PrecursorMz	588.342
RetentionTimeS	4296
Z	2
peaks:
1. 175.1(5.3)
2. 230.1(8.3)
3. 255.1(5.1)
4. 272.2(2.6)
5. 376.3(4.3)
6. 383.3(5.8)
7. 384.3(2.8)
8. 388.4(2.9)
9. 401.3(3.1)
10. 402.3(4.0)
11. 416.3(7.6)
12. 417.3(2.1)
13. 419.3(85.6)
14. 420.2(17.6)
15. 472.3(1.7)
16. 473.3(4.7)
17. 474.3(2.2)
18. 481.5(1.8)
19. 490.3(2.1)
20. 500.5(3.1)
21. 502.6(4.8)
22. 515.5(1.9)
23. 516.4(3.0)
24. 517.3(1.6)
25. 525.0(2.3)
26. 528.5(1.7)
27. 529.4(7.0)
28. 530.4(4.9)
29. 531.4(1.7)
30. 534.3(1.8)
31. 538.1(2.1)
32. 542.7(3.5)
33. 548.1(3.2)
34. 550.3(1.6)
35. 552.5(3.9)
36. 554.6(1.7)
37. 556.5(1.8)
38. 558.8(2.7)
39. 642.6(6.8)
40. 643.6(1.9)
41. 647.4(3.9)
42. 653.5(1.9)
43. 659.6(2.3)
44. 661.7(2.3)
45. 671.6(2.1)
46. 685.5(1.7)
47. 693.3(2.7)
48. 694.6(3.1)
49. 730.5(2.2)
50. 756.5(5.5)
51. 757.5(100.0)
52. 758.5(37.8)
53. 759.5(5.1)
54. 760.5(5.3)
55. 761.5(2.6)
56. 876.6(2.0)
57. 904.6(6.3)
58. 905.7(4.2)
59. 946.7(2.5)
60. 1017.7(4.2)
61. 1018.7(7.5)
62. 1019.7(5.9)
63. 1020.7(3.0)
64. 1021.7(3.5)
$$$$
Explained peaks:
* 175.1 = y1
* 255.1 = y2-NH3
* 272.2 = y2
* 388.4 = a1
* 401.3 = y3-H2O
* 402.3 = y3-NH3
* 416.3 = b1
* 417.3 = b1 isotope
* 419.3 = y3
* 420.2 = y3 isotope
* 516.4 = y4-H2O
* 529.4 = b2
* 642.6 = b3
* 643.6 = b3 isotope
* 647.4 = y5
* 757.5 = b4
* 758.5 = b4 isotope
* 760.5 = y6
* 761.5 = y6 isotope
* 904.6 = b5
* 905.7 = b5 isotope
Peptide: [TMT6plex]-WILDFPR, 99%
Mods: a TMT 6/10/11-plex tag on the N-terminus; Formula: C55[13C]4H87N12[15N]O12; Theoretical neutral mass: 1174.6702 Da; Matched intensity: 70%; Cleavages seen: 6 of 6; From protein: Ubiquitin-like domain-containing protein (PECAL_5P14730, A0A8J2SXW5); Residues: 127-133; Species: Pelagomonas calceolata

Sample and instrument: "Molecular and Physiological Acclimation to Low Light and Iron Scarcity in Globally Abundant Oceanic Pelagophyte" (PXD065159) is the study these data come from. Organism(s): Pelagomonas calceolata. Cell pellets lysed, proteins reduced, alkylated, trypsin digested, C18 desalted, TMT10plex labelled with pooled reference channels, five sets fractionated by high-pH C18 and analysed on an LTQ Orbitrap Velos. Experimental condition: strain: CCMP1756; material: cells; medium: Aquil synthetic seawater; mixed conditions: iron replete, deplete and resupply at high and low light, day and night, plus pooled reference; fraction: 10. Cleavage enzyme: trypsin. Acquired on LTQ Orbitrap Velos with CID. Fragment m/z values are accurate only to about 0.5.